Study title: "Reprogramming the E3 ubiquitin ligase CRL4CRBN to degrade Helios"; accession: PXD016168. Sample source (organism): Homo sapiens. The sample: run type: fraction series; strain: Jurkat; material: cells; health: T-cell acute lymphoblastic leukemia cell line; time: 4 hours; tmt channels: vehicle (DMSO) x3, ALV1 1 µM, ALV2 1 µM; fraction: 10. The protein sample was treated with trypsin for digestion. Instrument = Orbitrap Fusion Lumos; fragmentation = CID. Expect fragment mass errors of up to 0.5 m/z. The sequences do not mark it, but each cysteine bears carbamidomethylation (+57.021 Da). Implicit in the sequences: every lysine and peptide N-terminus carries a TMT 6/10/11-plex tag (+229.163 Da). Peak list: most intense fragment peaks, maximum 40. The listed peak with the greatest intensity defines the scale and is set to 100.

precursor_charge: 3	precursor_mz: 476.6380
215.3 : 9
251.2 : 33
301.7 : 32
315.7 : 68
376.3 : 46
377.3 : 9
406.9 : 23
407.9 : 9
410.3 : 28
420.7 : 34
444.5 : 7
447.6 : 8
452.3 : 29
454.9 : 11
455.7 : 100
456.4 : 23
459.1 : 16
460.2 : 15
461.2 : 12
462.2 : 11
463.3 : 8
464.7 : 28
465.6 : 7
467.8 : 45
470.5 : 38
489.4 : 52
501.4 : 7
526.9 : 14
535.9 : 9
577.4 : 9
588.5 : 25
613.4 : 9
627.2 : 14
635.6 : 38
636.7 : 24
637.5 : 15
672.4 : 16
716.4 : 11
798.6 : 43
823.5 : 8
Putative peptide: RDEPLVLK
Estimated confidence: confident, 99%
Mods: only the fixed ones; Intensity explained: 44%; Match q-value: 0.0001; Protein match: E3 ubiquitin-protein ligase RNF169 (RNF169, Q8NCN4); Position in protein: 229-236; Taxon: Homo sapiens; Neutral mass: 1426.892 Da
Peak identities: 251.2 b2(2+) | 315.7 b3(2+) | 376.3 y1 | 377.3 y1 isotope | 420.7 b5(2+) | 464.7 y6(2+) | 470.5 b6(2+) | 489.4 y2 | 501.4 b2 | 526.9 b7(2+) | 588.5 y3 | 613.4 b3-NH3 | 798.6 y5 | 823.5 b5-NH3